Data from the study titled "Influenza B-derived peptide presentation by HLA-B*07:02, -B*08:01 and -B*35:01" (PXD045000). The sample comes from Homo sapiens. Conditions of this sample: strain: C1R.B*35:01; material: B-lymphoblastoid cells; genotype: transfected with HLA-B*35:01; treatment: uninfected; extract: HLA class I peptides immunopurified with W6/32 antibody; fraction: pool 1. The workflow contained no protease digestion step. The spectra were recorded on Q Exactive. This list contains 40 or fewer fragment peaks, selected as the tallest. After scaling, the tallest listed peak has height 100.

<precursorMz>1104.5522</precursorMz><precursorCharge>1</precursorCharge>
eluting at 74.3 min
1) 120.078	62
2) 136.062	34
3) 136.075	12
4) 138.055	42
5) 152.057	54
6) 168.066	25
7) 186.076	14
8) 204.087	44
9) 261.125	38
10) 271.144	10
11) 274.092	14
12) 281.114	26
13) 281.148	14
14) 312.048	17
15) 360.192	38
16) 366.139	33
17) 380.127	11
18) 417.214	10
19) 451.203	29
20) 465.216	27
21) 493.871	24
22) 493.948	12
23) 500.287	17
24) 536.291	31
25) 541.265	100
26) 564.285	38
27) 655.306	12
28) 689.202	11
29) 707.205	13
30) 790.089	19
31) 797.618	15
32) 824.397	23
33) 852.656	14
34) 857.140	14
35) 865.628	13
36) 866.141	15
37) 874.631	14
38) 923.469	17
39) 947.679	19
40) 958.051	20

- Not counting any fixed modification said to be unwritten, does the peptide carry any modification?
  Modified: yes (oxidation on M2).

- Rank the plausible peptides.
  IM[Oxidation]FGVPYVY
Estimated confidence: 99%

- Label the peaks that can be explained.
  281.148 (y2), 541.265 (y4), 261.125 (b2), 465.216 (b4), 564.285 (b5), 824.397 (b7), 923.469 (b8), 500.287 (b5-64), 536.291 (a5), 360.192 (internal-VPY), 417.214 (internal-GVPY), 451.203 (internal-M[Oxidation]FGV), 136.075 (Y immonium)

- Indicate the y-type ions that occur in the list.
  y2 and y4.

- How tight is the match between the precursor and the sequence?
  Calculation gives m/z 1104.5434, hence an error of +7.9 ppm.

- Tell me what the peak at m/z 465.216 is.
  At m/z 465.216 the ion is b4, which denotes the first 4 residues (IMFG), charge 1+.

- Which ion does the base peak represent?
  The signal at m/z 541.265 corresponds to y4, namely the last 4 residues (PYVY), charge 1+.